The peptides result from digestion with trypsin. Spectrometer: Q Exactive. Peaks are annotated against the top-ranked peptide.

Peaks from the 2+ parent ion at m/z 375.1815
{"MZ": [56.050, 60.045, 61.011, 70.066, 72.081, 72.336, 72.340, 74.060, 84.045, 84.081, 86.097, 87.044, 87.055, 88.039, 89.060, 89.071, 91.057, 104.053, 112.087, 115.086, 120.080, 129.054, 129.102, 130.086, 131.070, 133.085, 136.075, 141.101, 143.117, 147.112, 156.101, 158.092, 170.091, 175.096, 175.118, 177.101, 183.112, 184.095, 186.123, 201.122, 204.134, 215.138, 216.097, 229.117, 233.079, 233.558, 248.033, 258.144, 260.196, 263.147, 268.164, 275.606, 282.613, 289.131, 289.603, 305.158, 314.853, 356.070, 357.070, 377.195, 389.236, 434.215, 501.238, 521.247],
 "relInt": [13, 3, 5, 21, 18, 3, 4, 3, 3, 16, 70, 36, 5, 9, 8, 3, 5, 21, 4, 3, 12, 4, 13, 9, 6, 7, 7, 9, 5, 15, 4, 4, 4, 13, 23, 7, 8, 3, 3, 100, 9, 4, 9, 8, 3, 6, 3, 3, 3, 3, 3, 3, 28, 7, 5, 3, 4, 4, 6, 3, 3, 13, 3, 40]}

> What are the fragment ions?
* 175.118 = y1
* 377.195 = y3
* 434.215 = y4
* 521.247 = y5
* 229.117 = b2
* 158.092 = y1-NH3
* 289.131 = y2-NH3
* 88.039 = a1
* 201.122 = a2
* 216.097 = internal SGA
* 258.144 = internal LSG
* 60.045 = immonium S
* 86.097 = immonium L/I
* 104.053 = immonium M
* 112.087 = immonium R-NH3

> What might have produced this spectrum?
DLSGAMR
Certainty: very likely

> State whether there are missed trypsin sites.
Missed sites: 0.